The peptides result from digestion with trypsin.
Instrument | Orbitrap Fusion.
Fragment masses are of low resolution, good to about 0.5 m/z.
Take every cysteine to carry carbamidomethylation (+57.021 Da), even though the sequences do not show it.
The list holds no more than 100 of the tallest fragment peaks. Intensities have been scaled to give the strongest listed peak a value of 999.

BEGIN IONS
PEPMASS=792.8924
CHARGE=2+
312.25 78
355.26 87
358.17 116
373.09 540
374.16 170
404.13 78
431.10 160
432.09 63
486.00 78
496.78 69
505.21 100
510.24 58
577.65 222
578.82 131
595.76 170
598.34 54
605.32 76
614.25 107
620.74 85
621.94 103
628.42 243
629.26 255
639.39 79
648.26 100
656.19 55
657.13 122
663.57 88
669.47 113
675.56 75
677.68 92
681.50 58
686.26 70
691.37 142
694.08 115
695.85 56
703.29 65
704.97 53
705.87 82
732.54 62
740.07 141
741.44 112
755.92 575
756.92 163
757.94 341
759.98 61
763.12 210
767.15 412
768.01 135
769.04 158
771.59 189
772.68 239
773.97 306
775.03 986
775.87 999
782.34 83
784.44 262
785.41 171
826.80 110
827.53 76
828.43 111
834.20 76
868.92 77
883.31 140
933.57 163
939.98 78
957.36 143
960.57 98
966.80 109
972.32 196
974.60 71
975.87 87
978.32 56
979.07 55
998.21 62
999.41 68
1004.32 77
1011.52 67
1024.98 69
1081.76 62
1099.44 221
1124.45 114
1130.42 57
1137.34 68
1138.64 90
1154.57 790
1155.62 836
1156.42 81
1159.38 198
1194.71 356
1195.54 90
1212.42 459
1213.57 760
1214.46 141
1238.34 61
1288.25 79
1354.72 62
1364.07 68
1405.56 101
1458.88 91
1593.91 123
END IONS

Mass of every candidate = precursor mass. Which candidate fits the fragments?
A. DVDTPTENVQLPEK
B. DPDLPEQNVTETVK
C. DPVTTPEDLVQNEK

A
Matched b and y ion counts: 13 for A, 3 for B and 4 for C.

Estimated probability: 0.99
What each peak is: b3-H2O (312.25), y3 (373.09), y3 isotope (374.16), b4 (431.10), b4 isotope (432.09), b5-H2O (510.24), y10^2 (577.65), y5 (614.25), y11^2 (628.42), b6 (629.26), y7 (827.53), b10 (1099.44), y10 (1154.57), b11 (1212.42)